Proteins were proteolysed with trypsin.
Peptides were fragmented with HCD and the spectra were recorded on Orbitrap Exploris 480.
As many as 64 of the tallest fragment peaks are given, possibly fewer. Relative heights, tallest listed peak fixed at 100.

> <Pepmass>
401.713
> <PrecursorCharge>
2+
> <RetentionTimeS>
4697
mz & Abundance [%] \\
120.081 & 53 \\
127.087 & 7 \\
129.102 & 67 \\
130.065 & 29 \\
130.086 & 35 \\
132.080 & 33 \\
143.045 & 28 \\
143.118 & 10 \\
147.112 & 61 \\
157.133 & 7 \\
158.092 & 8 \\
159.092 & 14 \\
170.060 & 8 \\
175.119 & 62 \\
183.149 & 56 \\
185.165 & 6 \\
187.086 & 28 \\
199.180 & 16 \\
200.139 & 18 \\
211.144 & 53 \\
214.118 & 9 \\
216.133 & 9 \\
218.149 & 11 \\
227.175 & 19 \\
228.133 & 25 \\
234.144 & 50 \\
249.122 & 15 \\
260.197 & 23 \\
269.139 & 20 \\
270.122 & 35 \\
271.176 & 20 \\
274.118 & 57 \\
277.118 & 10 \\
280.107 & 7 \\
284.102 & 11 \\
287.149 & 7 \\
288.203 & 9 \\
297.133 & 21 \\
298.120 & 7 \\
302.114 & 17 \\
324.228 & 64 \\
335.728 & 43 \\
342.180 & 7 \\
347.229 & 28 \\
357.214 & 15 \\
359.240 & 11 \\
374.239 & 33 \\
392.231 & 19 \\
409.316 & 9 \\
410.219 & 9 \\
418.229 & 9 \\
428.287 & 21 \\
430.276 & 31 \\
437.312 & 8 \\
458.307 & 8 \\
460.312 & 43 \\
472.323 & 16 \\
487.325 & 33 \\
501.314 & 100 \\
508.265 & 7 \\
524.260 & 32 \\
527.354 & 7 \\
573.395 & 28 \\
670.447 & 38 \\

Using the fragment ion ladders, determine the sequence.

Converting the precursor at m/z 401.713 (2+) to neutral mass gives 801.411 Da.

y series, C-terminal end first, starting from the mass of water plus a proton (19.018):
y1 175.119: +156.101 = R
y2 288.203: +113.084 = L/I
y3 359.240: +71.037 = A
y4 430.276: +71.036 = A
y5 501.314: +71.038 = A
Delta (MH+ - last y): 301.10 = perhaps D + W (order unknown)

Partial sequence: [301.10]AAALR. Each L may be isoleucine.

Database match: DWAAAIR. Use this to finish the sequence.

Gap 301.10 -> DW (301.106)
Calculated mass 801.413 Da; observed 801.411 Da.

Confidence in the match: firm
What each peak is:
  158.092 y1-NH3+
  159.092 immonium W
  175.119 y1+
  214.118 internal AAA
  271.176 y2-NH3+
  274.118 a2+
  284.102 b2-H2O+
  288.203 y2+
  302.114 b2+
  359.240 y3+
  430.276 y4+
  501.314 y5+
Another precursor seems to contribute: MPILISK, charge 2, m/z 401.25; its peaks: y1+ 147.112, y2+ 234.144, y3+ 347.229, y4+ 460.312, y5+ 573.395, y6+ 670.447